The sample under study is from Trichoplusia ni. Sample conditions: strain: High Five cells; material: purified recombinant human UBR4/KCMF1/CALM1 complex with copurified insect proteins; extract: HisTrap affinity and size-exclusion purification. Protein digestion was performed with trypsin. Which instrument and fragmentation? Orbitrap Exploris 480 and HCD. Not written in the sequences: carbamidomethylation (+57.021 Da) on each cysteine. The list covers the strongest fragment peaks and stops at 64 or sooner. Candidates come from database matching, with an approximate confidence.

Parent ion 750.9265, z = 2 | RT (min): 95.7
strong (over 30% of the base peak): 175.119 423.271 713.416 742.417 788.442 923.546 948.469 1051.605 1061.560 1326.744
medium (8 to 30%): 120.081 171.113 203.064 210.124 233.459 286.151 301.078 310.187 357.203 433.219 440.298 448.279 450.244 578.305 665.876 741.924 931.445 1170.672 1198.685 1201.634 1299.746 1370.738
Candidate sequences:
* IGLRICPLQFQR - very high
Theoretical neutral mass: 1499.8395 Da
Matched intensity: 83%
Cleavages seen: 8 of 11
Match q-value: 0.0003
Protein's organism: Trichoplusia ni
Neutral mass: 1499.838 Da
Peptide ends: one end was not made by the enzyme
Labelled peaks: 120.08 is imm F; 171.11 is b2; 175.12 is y1; 286.15 is y2-NH3; 423.27 is b4-NH3; 433.22 is y3-NH3; 440.30 is b4; 450.24 is y3; 578.31 is y4; 665.88 is y10²⁺; 713.42 is b6; 741.92 is precursor-H2O²⁺; 742.42 is precursor-NH3²⁺; 788.44 is y6; 923.55 is b8; 931.45 is y7-NH3; 948.47 is y7; 1051.61 is b9; 1061.56 is y8; 1198.69 is b10; 1326.74 is b11; 1370.74 is y11-NH3